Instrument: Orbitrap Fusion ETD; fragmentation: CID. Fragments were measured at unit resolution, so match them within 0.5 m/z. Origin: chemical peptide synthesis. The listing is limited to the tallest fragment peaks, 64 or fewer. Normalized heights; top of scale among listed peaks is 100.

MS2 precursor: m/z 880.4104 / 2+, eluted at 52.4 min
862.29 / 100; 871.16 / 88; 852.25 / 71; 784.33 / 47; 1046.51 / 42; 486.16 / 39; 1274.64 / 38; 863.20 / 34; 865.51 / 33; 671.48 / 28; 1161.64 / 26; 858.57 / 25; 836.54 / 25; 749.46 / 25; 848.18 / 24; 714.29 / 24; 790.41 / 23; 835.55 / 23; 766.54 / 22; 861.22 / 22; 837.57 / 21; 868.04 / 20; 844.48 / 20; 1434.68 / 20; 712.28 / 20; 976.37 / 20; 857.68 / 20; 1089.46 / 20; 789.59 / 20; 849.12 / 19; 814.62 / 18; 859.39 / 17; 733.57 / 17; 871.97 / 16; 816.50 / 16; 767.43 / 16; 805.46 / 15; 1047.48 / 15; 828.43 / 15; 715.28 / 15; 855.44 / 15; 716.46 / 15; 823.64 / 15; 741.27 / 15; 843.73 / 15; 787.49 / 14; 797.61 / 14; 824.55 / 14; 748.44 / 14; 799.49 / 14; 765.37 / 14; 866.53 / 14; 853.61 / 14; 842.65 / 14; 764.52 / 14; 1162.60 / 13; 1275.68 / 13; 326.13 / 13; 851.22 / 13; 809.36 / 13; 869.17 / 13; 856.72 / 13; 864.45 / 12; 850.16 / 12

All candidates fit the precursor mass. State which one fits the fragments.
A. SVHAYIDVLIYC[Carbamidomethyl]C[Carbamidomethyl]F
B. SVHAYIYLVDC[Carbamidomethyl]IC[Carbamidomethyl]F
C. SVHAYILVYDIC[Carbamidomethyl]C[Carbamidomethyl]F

C, peptide SVHAYILVYDIC[Carbamidomethyl]C[Carbamidomethyl]F. b and y ion matches: 9 for A, 10 for B and 14 for C.

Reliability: 99%
Fragment ions: 871.16 is parent-H2O++, 784.33 is b7, 1046.51 is b9, 486.16 is y3, 1274.64 is b11, 865.51 is b8-H2O, 671.48 is b6, 1161.64 is b10, 714.29 is y5, 1434.68 is b12, 976.37 is y7, 1089.46 is y8, 1047.48 is b9 iso1, 787.49 is y12++, 866.53 is b8-H2O iso1, 1162.60 is b10 iso1, 1275.68 is b11 iso1, 326.13 is y2